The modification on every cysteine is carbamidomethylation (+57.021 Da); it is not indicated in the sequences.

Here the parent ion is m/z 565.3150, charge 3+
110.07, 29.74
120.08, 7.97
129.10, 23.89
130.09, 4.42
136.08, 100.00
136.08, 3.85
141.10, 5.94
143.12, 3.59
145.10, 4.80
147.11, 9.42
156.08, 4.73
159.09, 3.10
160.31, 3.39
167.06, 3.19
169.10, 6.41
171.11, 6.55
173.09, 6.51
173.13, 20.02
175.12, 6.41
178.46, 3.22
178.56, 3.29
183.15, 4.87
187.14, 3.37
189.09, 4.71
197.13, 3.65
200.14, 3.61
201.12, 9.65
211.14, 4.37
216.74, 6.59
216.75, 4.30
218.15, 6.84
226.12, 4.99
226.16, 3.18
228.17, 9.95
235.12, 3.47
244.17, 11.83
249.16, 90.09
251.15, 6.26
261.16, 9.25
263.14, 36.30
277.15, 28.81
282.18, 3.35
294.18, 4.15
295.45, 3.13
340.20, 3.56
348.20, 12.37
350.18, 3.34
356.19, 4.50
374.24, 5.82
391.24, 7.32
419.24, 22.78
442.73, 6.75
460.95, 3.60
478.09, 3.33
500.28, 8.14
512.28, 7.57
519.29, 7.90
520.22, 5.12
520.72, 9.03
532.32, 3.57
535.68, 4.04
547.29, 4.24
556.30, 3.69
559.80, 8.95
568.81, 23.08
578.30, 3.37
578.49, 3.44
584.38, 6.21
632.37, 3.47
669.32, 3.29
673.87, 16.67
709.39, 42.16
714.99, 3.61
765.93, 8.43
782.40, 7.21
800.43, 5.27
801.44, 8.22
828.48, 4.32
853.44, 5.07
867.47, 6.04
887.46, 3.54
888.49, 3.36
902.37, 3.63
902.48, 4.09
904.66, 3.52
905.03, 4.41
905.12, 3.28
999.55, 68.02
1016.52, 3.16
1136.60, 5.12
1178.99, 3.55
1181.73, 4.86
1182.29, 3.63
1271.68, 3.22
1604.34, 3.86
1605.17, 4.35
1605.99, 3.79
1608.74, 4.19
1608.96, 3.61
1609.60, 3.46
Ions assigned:
ion	m/z
H immonium	110.07
y1-H2O	129.10
y1-NH3	130.09
Y immonium	136.08
internal AP-CO	141.10
y1	147.11
internal AP	169.10
internal PL-CO	183.15
y2-NH3	201.12
internal PL	211.14
y2	218.15
internal HP	235.12
a2	249.16
internal LH	251.15
b2	277.15
internal LAP	282.18
internal PLH	348.20
internal APLH	419.24
y8^2+	500.28
internal EK(+114.04)LA	556.30
y9-H2O^2+	559.80
y9^2+	568.81
internal PAEEK(+114.04)	669.32
y11^2+	673.87
y12^2+	709.39
y13^2+	765.93
internal PAEEK(+114.04)L	782.40
y8	999.55
y9	1136.60
Candidates:
- YLAPLHPAEEK(+114.04)LAK: 99%
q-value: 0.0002 | From protein: Lysophospholipase (A0A0F7SNJ5) | Species: Phaffia rhodozyma | Precursor neutral mass: 1692.923 Da

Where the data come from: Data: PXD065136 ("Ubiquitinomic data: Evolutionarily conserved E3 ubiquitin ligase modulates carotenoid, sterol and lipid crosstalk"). The sample material stems from Phaffia rhodozyma. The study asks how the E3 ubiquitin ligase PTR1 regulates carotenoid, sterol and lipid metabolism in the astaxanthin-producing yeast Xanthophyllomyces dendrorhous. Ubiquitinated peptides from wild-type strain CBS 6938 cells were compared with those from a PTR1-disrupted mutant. Sample details: strain: CBS 6938; genotype: wild type; material: cells; time: 12 h culture; extract: K-ε-GG ubiquitin remnant peptide enrichment. Cleaved with trypsin. These are HCD spectra acquired on Q Exactive HF-X.